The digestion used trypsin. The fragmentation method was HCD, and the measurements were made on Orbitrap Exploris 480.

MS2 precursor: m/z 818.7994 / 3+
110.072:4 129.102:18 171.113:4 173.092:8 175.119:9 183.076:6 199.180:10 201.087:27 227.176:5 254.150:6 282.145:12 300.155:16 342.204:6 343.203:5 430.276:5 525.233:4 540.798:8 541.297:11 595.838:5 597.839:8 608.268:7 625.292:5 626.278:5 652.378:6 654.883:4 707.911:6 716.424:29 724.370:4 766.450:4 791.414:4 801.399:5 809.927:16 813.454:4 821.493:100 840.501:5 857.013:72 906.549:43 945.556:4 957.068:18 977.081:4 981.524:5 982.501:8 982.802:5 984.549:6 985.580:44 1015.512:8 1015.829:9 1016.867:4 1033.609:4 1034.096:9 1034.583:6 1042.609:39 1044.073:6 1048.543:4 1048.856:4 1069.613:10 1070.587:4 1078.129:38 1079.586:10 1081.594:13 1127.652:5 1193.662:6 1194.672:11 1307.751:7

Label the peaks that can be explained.
171.113 int. AV | 173.092 a2 | 175.119 y1 | 183.076 b2-H2O | 201.087 b2 | 282.145 b3-H2O | 300.155 b3 | 430.276 y4 | 525.233 b6-NH3 | 625.292 b7-H2O | 626.278 b7-NH3 | 707.911 y13-NH3^2 | 716.424 y13^2 | 821.493 y15^2 | 840.501 y8 | 857.013 y16^2 | 906.549 y17^2 | 957.068 y18^2 | 985.580 y19^2 | 1034.096 y20-NH3^2 | 1042.609 y20^2 | 1069.613 y21-NH3^2 | 1078.129 y21^2 | 1127.652 y22^2

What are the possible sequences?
{"EAVANGTVAPLPPRLQPIAEGVVR": 0.99}

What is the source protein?
Type III restriction protein res subunit (Amuc_1522, B2ULF6), residues 667 to 690.

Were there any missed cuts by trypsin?
Cleavage did not occur after R14; the total is 1.

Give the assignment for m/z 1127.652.
mz=1127.652; ion=y22^2; description=the last 22 residues (VANGTVAPLPPRLQPIAEGVVR), charge 2+